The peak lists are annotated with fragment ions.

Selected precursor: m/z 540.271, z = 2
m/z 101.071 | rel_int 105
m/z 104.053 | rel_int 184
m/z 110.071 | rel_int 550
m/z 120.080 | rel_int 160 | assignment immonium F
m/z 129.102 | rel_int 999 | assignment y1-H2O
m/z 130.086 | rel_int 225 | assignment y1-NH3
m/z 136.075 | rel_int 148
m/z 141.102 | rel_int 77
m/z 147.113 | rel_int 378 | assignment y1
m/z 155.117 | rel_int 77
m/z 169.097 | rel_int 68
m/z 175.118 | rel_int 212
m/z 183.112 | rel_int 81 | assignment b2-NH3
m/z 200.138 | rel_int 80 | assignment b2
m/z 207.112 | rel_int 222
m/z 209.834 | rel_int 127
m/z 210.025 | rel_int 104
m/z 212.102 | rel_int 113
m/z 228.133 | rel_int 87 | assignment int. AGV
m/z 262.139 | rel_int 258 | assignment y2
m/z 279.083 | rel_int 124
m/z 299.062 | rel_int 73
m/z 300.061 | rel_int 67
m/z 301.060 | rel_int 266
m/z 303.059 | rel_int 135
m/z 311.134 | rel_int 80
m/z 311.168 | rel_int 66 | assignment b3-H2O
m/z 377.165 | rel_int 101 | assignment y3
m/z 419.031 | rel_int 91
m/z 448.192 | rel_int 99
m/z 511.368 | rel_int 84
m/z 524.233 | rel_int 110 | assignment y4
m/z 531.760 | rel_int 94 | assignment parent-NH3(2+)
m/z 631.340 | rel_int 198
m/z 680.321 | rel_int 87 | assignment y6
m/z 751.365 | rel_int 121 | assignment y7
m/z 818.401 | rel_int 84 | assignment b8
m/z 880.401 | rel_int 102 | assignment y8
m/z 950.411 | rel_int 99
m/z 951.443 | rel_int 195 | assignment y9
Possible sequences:
  KAEAGVFDDK (prob. 99%)
Modifications: none; Formula: C47H74N12O17; Calculated mass: 1078.5295 Da; Bonds covered: 8 of 9; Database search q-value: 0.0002; Neutral mass: 1078.527 Da; Order not fixed by the main ion series: G5-V6

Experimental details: Cleaved with trypsin. Mass spectrometer used: Q Exactive HF.